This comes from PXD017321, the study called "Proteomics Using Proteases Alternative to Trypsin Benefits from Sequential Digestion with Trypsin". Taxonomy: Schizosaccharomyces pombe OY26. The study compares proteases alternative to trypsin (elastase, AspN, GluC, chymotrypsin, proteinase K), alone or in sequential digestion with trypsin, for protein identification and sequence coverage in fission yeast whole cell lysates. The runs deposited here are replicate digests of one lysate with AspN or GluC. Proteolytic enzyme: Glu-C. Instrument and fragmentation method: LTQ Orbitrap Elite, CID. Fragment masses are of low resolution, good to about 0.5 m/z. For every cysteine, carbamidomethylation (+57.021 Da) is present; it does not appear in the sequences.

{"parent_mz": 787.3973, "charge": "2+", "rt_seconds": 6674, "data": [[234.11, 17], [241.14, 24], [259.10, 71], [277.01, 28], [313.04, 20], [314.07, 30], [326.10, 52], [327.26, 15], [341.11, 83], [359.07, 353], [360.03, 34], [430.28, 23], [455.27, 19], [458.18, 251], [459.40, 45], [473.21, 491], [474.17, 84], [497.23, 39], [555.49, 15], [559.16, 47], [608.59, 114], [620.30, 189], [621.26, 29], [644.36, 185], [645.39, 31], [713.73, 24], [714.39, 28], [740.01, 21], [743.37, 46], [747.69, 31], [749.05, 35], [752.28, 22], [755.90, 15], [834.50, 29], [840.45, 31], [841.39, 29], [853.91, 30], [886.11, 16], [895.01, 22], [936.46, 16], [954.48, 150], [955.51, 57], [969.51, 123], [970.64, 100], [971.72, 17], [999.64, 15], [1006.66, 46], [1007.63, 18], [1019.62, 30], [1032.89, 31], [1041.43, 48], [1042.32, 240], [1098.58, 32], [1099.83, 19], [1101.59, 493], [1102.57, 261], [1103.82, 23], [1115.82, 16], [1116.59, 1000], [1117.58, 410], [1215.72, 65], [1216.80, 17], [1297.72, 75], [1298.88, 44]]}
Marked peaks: 259.10 -> y2-H2O, 277.01 -> y2, 341.11 -> b3-H2O, 359.07 -> b3, 360.03 -> b3 iso1, 430.28 -> a4, 458.18 -> b4, 473.21 -> y4, 474.17 -> y4 iso1, 608.59 -> y11²⁺, 620.30 -> y5, 621.26 -> y5 iso1, 834.50 -> y7, 841.39 -> b8, 936.46 -> b9-H2O, 954.48 -> b9, 955.51 -> b9 iso1, 1019.62 -> y9, 1098.58 -> y10-H2O, 1101.59 -> b10, 1102.57 -> b10 iso1, 1116.59 -> y10, 1117.58 -> y10 iso1, 1215.72 -> y11, 1216.80 -> y11 iso1, 1297.72 -> b12, 1298.88 -> b12 iso1
Sequences that fit:
- DGWVPGKTLFPVEE (very high)
PTMs: none; Molecular formula: C74H108N16O22; Monoisotopic mass: 1572.7824 Da; Precursor mass error: -1.5 ppm; Matched intensity: 74%; From protein: Probable ketol-acid reductoisomerase, mitochondrial (ilv5, P78827); Neutral mass: 1572.780 Da